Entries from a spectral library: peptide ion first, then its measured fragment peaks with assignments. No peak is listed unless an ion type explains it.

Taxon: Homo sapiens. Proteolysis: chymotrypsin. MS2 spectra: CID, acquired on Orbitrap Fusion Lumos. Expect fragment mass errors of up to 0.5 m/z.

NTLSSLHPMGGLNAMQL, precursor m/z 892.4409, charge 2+
(753.4,207) b7
(754.4,105) b7 13C
(763.0,999) b15^2
(835.4,126) y16^2
(883.7,287) parent-18^2
(964.6,174) b9-17
(981.5,113) b9
(1031.5,155) y10
(1032.5,89) y10 13C
(1168.6,100) y11
(1208.7,165) b12
(1209.7,103) b12 13C
(1322.7,117) b13
(1393.8,199) b14
(1394.8,144) b14 13C
(1455.9,86) y14
(1524.8,313) b15
(1525.7,218) b15 13C
Confidence: firm, 99%

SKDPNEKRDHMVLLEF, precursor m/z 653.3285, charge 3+
(277.2,89) y2-18
(295.2,23) y2
(331.2,44) b3
(536.0,45) b9^2
(555.6,125) b14^3
(598.7,999) b15^3
(644.3,24) y10^2
(647.5,65) parent-18^3
(670.0,25) b11^2
(671.3,21) b6
(719.6,107) b12^2
(776.1,164) b13^2
(814.7,197) y13^2
(832.7,541) b14^2
(872.2,173) y14^2
(897.2,887) b15^2
Confidence: firm, 99%

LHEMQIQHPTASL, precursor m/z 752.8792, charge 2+
(488.4,259) y5
(621.3,332) b5-18
(625.4,257) y6
(639.4,329) b5
(687.6,612) b12^2 or y12-18^2
(734.4,942) b6-18
(743.6,999) parent-18^2
(866.6,211) y8
(880.4,220) b7
(1017.5,315) b8
(1254.7,380) y11
Confidence: firm, 98%